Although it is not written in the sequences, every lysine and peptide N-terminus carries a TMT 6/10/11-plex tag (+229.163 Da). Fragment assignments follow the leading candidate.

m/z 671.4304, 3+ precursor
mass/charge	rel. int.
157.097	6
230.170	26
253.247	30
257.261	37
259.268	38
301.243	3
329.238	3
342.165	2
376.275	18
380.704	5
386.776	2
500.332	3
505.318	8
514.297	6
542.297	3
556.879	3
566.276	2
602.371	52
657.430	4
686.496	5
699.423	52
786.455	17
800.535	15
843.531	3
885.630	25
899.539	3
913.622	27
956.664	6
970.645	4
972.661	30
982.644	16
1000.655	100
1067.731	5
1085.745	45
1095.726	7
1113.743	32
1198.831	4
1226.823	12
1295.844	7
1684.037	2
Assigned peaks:
mz,ion
1000.66,b6
602.37,y3
699.42,y4
1085.75,a7
1113.74,b7
972.66,a6
913.62,b5
230.17,whole tag
885.63,a5
376.28,y1
786.46,y5
982.64,b6-H2O
800.54,b4
1226.82,b8
505.32,y2
1295.84,b9-H2O
1095.73,b7-H2O
686.50,b2
1198.83,a8
657.43,b9++
329.24,b1
899.54,y6
301.24,a1
1684.04,y12
Match: VKGGLSIISPPEK
ID confidence: 99%
Mods: only the fixed ones
Chemical formula: C84[13C]12H165N18[15N]3O24
Calculated monoisotopic mass: 2011.2650 Da
Precursor error: +2.2 ppm
Share of listed intensity explained: 77%
Backbone bonds with an ion: 11 of 12
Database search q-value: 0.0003

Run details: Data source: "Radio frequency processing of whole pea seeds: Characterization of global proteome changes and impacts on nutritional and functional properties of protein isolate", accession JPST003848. Species of origin: Lathyrus oleraceus subsp. oleraceus. Experimental condition: material: seed protein isolate. Peptides were generated by digestion with trypsin. The mass spectrometer used for acquisition was Q Exactive.